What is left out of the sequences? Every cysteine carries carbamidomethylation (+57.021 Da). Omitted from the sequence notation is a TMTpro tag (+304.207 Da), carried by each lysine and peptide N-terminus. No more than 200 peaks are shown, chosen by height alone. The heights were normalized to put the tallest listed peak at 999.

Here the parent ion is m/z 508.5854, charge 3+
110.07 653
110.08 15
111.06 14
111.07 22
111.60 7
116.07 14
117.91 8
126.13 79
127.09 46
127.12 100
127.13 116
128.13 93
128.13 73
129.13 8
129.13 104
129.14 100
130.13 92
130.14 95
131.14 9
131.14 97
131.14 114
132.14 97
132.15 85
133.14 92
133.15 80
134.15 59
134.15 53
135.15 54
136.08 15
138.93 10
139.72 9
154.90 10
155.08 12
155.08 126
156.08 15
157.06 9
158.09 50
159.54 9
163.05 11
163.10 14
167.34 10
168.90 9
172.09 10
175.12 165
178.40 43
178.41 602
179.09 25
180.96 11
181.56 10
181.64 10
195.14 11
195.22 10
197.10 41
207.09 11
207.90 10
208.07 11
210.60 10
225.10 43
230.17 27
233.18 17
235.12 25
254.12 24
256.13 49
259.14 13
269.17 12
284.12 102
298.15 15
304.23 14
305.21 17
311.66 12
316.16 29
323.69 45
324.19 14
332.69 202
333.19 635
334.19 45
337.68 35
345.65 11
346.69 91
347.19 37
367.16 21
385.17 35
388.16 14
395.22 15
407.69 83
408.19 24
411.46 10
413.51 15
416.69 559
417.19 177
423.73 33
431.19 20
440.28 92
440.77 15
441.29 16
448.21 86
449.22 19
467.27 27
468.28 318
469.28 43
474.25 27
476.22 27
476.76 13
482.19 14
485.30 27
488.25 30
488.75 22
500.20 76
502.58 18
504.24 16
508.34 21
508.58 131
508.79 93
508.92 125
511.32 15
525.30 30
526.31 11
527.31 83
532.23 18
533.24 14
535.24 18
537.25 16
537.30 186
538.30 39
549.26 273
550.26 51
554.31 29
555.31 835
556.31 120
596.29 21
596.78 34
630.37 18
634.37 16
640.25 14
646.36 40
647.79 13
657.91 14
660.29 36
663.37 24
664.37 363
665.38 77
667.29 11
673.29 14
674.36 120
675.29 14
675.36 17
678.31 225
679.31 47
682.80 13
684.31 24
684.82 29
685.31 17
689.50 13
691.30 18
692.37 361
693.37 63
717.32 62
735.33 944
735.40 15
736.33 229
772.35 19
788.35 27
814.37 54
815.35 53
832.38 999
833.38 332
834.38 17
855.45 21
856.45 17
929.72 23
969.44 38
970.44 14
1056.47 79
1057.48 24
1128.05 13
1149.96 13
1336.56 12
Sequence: YSHPGETDGTR (99%)
PTMs: only the fixed ones; Chemical formula: C58[13C]7H99N17[15N]2O23; Monoisotopic mass: 1522.7337 Da; Precursor mass error: +0.5 ppm; Intensity explained: 83%; Cleavages seen: 9 of 10; Protein: Protein mono-ADP-ribosyltransferase PARP4 (PARP4, Q9UKK3); Protein positions: 488-498; Protein's organism: Homo sapiens
Interpreted peaks: 110.07 imm. H | 111.07 imm. H iso1 | 126.13 reporter ion | 127.09 int(PG-CO) | 127.12 reporter ion | 127.13 reporter ion | 128.13 reporter ion | 128.13 reporter ion | 129.13 reporter ion | 129.13 reporter ion | 129.14 reporter ion | 130.13 reporter ion | 130.14 reporter ion | 131.14 reporter ion | 131.14 reporter ion | 131.14 reporter ion | 132.14 reporter ion | 132.15 reporter ion | 133.14 reporter ion | 133.15 reporter ion | 134.15 reporter ion | 134.15 reporter ion | 135.15 reporter ion | 136.08 imm. Y | 155.08 int(PG) | 158.09 y1-NH3 | 175.12 y1 | 197.10 int(SH-CO) | 207.09 int(SH-H2O) | 225.10 int(SH) | 235.12 int(HP) | 259.14 y2-NH3 | 284.12 int(PGE) | 305.21 cleaved tag | 316.16 y3-NH3 | 333.19 y3 | 334.19 y3 iso1 | 337.68 b3-H2O++ | 346.69 b3++ | 347.19 b3++ iso1 | 385.17 int(PGET) | 395.22 b4++ | 407.69 y8-H2O++ | 408.19 y8-H2O++ iso1 | 416.69 y8++ | 417.19 y8++ iso1 | 423.73 b5++ | 431.19 y4-NH3 | 440.28 a1 | 441.29 a1 iso1 | 448.21 y4 | 449.22 y4 iso1 | 468.28 b1 | 469.28 b1 iso1 | 476.22 y9-H2O++ | 488.25 b6++ | 488.75 b6++ iso1 | 500.20 int(PGETD) | 502.58 prec-H2O+++ | 508.58 prec+++ | 508.92 prec+++ iso1 | 527.31 a2 | 532.23 y5-NH3 | 537.30 b2-H2O | 538.30 b2-H2O iso1 | 549.26 y5 | 550.26 y5 iso1 | 555.31 b2 | 556.31 b2 iso1 | 596.29 b8++ | 660.29 y6-H2O | 664.37 a3 | 665.38 a3 iso1 | 674.36 b3-H2O | 675.36 b3-H2O iso1 | 678.31 y6 | 679.31 y6 iso1 | 692.37 b3 | 693.37 b3 iso1 | 717.32 y7-H2O | 735.33 y7 | 736.33 y7 iso1 | 814.37 y8-H2O | 815.35 y8-NH3 | 832.38 y8 | 833.38 y8 iso1 | 834.38 y8 iso2 | 969.44 y9 | 970.44 y9 iso1 | 1056.47 y10 | 1057.48 y10 iso1

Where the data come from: Sampled organism(s): Homo sapiens. The digestion used trypsin. Instrument = Orbitrap Fusion Lumos; fragmentation = HCD.